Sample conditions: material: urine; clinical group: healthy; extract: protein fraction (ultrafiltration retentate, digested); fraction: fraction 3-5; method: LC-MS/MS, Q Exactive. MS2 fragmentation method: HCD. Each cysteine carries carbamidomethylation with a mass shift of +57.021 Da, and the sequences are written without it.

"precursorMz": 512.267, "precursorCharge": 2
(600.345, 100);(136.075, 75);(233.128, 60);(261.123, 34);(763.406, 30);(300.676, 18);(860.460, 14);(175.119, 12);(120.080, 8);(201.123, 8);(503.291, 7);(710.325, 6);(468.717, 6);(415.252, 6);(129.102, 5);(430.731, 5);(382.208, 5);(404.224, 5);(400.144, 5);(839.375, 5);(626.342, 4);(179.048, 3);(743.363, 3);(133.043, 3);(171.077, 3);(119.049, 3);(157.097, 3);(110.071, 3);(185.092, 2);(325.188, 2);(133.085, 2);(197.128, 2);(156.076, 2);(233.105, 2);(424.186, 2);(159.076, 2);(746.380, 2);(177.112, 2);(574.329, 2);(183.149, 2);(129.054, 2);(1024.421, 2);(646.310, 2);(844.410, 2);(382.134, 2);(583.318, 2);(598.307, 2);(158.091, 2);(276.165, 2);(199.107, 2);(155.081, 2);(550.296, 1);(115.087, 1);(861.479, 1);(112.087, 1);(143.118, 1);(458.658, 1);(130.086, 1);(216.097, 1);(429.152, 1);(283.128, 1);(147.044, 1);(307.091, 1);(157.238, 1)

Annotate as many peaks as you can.
175.119 y1, 276.165 y2, 404.224 y3, 503.291 y4, 600.345 y5, 300.676 y5++, 763.406 y6, 382.208 y6++, 860.460 y7, 430.731 y7++, 261.123 b2, 424.186 b3, 158.091 y1-NH3, 583.318 y5-NH3, 746.380 y6-NH3, 233.128 a2, 197.128 int(PV), 325.188 int(PVQ), 112.087 imm R-NH3, 136.075 imm Y

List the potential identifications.
YPYPVQTR, very high, 99%

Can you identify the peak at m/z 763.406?
Identity of m/z 763.406: y6 - the last 6 residues (YPVQTR), charge 1+.

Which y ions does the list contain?
y1, y2, y3, y4, y5, y6 and y7.